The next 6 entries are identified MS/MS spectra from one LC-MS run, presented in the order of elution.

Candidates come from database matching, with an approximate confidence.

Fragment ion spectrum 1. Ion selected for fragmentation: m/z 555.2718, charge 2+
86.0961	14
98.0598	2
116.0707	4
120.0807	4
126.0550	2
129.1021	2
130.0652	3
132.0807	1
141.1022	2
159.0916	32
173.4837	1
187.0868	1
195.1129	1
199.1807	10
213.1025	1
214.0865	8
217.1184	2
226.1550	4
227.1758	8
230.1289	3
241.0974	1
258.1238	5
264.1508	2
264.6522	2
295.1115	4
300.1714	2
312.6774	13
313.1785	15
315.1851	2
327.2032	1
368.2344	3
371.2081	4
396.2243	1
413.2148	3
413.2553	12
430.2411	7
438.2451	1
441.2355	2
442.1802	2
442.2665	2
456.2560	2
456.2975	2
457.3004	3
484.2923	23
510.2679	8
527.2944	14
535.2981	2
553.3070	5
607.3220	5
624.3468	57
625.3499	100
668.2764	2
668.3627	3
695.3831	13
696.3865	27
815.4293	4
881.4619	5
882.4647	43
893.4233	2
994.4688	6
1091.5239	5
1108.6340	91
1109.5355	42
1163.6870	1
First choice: FM[Oxidation]FPEPKTP, fairly high
Precursor mass error: +2.5 ppm | Taxon: Homo sapiens | Neutral mass: 1108.529 Da | Residues whose order the peaks leave open: F1-M2, P4-E5, P6-K7
Fragment annotation: 116.07 y1 +P | 217.12 y2 +T | 442.27 y4 +PK | 668.36 y6 +PE | 815.43 y7 +F | 295.11 b2 +FM[Oxidation] | 442.18 b3 +F | 668.28 b5 +PE | 893.42 b7 +PK | 994.47 b8 +T | 98.06 y1-H2O | 327.20 y3-H2O | 1109.54 parent | 120.08 immonium F
Likely co-fragmented peptide: LLWAPPPSRA (2+), giving 227.18 b2 | 413.26 b3 | 430.24 y4 | 484.29 b4 | 527.29 y5 | 624.35 y6 | 695.38 y7 | 881.46 y8

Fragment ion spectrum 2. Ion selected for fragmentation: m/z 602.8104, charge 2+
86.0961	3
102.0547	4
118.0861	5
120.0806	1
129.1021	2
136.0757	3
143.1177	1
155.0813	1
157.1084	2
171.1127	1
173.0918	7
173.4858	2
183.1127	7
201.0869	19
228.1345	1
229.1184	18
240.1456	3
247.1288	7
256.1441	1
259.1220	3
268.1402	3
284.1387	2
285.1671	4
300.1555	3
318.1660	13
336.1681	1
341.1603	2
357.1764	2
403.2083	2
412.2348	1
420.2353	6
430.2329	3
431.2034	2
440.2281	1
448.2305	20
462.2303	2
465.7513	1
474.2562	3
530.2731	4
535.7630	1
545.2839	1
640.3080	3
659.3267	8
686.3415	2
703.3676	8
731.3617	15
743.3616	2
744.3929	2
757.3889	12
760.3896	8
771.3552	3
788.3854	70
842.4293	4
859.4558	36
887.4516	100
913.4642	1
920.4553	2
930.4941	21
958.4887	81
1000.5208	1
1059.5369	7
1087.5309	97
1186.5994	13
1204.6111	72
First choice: RQYPWGVAEV, high
Precursor mass error: +2.1 ppm | Taxon: Homo sapiens | Neutral mass: 1203.606 Da | Residues whose order the peaks leave open: R1-Q2
Fragment annotation: 118.09 y1 +V | 247.13 y2 +E | 318.17 y3 +A | 474.26 y5 +GV | 757.39 y7 +PW | 920.46 y8 +Y | 285.17 b2 +RQ | 448.23 b3 +Y | 545.28 b4 +P | 731.36 b5 +W | 788.39 b6 +G | 887.45 b7 +V | 958.49 b8 +A | 1087.53 b9 +E | 229.12 y2-H2O | 300.16 y3-H2O | 268.14 b2-NH3 | 431.20 b3-NH3 | 357.18 b5-H2O++ | 771.36 b6-NH3 | 420.24 a3 | 703.37 a5 | 760.39 a6 | 859.46 a7 | 930.49 a8 | 1059.54 a9 | 1204.61 parent | 143.12 int. VA-CO | 171.11 int. VA | 173.09 int. AE-CO | 201.09 int. AE | 228.13 int. GVA | 256.14 int. PW-CO | 284.14 int. PW | 341.16 int. PWG | 440.23 int. PWGV | 640.31 int. PWGVAE | 102.05 immonium E | 136.08 immonium Y

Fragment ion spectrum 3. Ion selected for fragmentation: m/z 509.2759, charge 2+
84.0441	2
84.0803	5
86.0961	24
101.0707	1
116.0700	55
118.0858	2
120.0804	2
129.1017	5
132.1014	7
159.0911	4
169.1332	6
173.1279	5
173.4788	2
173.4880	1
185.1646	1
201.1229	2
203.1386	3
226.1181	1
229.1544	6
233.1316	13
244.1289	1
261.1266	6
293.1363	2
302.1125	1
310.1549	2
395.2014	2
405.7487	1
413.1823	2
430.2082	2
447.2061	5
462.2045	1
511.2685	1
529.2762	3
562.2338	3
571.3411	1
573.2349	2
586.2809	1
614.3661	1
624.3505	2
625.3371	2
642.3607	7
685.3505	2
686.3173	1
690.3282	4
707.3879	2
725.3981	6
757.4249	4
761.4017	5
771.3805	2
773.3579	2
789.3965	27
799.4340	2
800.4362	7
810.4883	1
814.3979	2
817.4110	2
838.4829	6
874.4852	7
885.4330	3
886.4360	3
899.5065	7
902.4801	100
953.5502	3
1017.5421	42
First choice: M[Oxidation]LWDKVLP, fairly high
Precursor mass error: +0.7 ppm | Neutral mass: 1016.537 Da | Residues whose order the peaks leave open: M1-L2
Fragment annotation: 116.07 y1 +P | 229.15 y2 +L | 571.34 y5 +DKV | 757.42 y6 +W | 261.13 b2 +M[Oxidation]L | 447.21 b3 +W | 562.23 b4 +D | 690.33 b5 +K | 789.40 b6 +V | 395.20 b6++ | 902.48 b7 +L | 725.40 b6-CH4SO | 771.38 b6-H2O | 838.48 b7-CH4SO | 233.13 a2 | 761.40 a6 | 874.49 a7 | 1017.54 parent | 244.13 int. DK | 302.11 int. WD | 430.21 int. WDK | 529.28 int. WDKV | 84.08 immonium K-NH3 | 86.10 immonium L/I | 159.09 immonium W

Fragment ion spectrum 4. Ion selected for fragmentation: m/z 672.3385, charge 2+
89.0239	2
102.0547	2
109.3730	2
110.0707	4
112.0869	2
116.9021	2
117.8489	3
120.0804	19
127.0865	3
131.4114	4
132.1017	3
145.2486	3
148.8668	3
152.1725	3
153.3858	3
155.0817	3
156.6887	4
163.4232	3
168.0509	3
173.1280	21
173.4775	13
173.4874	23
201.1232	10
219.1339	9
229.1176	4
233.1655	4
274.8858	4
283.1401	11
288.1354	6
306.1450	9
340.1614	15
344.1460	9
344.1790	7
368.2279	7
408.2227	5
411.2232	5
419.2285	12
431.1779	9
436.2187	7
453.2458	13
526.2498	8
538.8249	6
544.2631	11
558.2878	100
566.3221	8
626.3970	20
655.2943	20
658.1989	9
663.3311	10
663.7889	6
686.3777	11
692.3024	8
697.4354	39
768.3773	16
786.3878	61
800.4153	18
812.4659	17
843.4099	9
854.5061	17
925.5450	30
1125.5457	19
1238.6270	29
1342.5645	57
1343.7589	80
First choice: SLDDLEIGPGQLS, fairly high
Precursor mass error: +0.6 ppm | Taxon: Homo sapiens | Neutral mass: 1342.662 Da | Residues whose order the peaks leave open: S1-L2, E6-I7, P9-Q11
Fragment annotation: 219.13 y2 +LS | 558.29 y6 | 800.42 y8 +EI | 201.12 b2 +SL | 431.18 b4 +DD | 544.26 b5 +L | 786.39 b7 +EI | 843.41 b8 +G | 1125.55 b11 +PGQ | 1238.63 b12 +L | 526.25 b5-H2O | 655.29 b6-H2O | 768.38 b7-H2O | 173.13 a2 | 663.33 parent-H2O++ | 283.14 int. PGQ | 340.16 int. GPGQ | 344.15 int. LDD | 102.05 immonium E

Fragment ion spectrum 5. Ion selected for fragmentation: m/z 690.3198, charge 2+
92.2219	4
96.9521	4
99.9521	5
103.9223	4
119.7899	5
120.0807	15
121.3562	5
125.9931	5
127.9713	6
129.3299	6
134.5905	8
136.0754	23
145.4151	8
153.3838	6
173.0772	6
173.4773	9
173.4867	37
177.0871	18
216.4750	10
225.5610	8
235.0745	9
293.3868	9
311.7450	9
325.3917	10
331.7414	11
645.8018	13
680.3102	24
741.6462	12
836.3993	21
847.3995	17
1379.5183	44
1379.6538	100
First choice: SM[Oxidation]IGQFGVGFYSA, fairly high
Precursor mass error: +1.7 ppm | Neutral mass: 1378.625 Da | Residues whose order the peaks leave open: S1-M2, I3-Q5, G7-V8, G9-Y11, S12-A13
Fragment annotation: 177.09 y2 +SA | 847.40 y8 | 235.07 b2 +SM[Oxidation] | 680.31 b6 | 836.40 b8 +GV | 120.08 immonium F | 136.08 immonium Y

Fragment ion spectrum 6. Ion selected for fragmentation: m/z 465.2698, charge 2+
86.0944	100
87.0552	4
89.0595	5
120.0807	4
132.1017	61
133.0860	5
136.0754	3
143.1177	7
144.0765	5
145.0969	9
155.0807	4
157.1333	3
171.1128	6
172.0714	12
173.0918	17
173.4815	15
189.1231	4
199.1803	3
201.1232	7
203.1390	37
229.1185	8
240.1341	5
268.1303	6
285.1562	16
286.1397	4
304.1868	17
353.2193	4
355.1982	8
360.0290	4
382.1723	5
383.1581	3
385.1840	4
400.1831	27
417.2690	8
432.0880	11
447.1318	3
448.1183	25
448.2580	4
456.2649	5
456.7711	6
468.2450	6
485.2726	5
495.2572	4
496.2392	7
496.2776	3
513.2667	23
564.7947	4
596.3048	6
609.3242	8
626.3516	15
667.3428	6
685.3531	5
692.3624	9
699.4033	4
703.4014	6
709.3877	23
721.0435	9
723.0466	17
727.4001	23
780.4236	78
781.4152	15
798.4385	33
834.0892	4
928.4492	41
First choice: NGIDIITAL, high
Precursor mass error: +2.3 ppm | Neutral mass: 928.525 Da | Residues whose order the peaks leave open: N1-G2
Fragment annotation: 132.10 y1 +L | 203.14 y2 +A | 304.19 y3 +T | 417.27 y4 +I | 172.07 b2 +NG | 285.16 b3 +I | 400.18 b4 +D | 513.27 b5 +I | 626.35 b6 +I | 727.40 b7 +T | 798.44 b8 +A | 268.13 b3-NH3 | 382.17 b4-H2O | 383.16 b4-NH3 | 495.26 b5-H2O | 496.24 b5-NH3 | 609.32 b6-NH3 | 709.39 b7-H2O | 780.42 b8-H2O | 781.42 b8-NH3 | 87.06 a1 | 144.08 a2 | 485.27 a5 | 699.40 a7 | 456.26 parent-H2O++ | 143.12 int. GI-CO | 145.10 int. TA-CO | 155.08 int. TA-H2O | 171.11 int. GI | 173.09 int. TA | 201.12 int. ID-CO | 229.12 int. ID | 286.14 int. GID | 86.09 immonium L/I

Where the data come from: The sample was prepared from Homo sapiens. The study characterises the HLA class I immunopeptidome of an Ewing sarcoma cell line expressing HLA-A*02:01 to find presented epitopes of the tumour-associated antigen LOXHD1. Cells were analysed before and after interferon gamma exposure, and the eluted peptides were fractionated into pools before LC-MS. Experimental condition: run type: fraction series; strain: SK-N-MC expressing HLA-A*02:01; material: cells; health: Ewing sarcoma; treatment: untreated; extract: HLA class I peptides (bb7.2 immunoprecipitation); fraction: 3. Peptides analyzed as is, no protease digest. The instrument was Orbitrap Fusion.